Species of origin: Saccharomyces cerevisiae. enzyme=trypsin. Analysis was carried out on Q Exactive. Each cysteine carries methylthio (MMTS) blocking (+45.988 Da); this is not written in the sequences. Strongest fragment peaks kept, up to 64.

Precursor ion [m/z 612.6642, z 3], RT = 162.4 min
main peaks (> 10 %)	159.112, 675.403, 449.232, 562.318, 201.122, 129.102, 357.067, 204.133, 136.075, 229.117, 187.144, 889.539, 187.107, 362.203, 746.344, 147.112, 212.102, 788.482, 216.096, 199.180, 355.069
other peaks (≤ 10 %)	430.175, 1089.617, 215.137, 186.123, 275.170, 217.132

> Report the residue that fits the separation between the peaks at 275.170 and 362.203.
Subtraction gives 87.033, which matches the residue mass of serine (S) (87.032).

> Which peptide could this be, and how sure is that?
SVSMQTIAETIILSSAGK (confident, 99%)

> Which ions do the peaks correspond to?
147.112 = y1 | 204.133 = y2 | 275.170 = y3 | 362.203 = y4 | 449.232 = y5 | 562.318 = y6 | 675.403 = y7 | 788.482 = y8 | 889.539 = y9 | 1089.617 = y11 | 187.107 = b2 | 129.102 = y1-H2O | 186.123 = y2-H2O | 159.112 = a2 | 187.144 = internal TI-CO | 201.122 = internal LS | 215.137 = internal TI | 216.096 = internal SAG

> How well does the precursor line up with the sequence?
The theoretical value, m/z 612.6643, yields a relative error of -0.1 ppm.

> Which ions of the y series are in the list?
y1, y2, y3, y4, y5, y6, y7, y8, y9 and y11.